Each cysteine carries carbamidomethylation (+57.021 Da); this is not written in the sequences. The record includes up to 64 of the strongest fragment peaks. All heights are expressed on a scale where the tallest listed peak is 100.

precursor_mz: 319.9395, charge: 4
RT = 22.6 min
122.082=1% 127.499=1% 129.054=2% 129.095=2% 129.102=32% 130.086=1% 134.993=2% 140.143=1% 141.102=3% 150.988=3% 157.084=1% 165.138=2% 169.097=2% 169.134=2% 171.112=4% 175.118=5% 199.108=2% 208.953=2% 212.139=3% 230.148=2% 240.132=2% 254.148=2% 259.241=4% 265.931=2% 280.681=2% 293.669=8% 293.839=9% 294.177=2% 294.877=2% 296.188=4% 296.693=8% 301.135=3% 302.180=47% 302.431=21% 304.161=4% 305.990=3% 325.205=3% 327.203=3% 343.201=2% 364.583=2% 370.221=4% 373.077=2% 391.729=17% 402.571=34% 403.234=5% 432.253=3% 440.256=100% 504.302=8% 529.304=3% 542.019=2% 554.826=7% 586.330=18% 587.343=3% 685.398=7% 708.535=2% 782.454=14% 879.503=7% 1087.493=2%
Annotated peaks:
440.256	y(9)²⁺
302.180	y(12)⁴⁺
402.571	y(12)³⁺
302.431	y(12)⁴⁺ iso1
586.330	y(6)
391.729	y(8)²⁺
782.454	y(8)
504.302	y(10)²⁺
293.669	y(6)²⁺
879.503	y(9)
685.398	y(7)
554.826	y(11)²⁺
370.221	y(11)³⁺
432.253	y(4)
325.205	b(10)³⁺
529.304	y(5)
141.102	a(2)
169.097	b(2)
343.201	y(7)²⁺
Top candidate: APTKPPVGPKTSP
Conf.: good
Not ruled out: nothing close
Modifications: none
Calculated mass: 1275.7187 Da
Mass error: +8.0 ppm
Share of listed intensity explained: 69%
From protein: ELL-associated factor 1 (EAF1, Q96JC9)
Position in protein: 147-159
Neutral mass: 1275.729 Da
Order not fixed by the main ion series: T11-P13

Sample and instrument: Species sampled: Homo sapiens. Ions fragmented via HCD.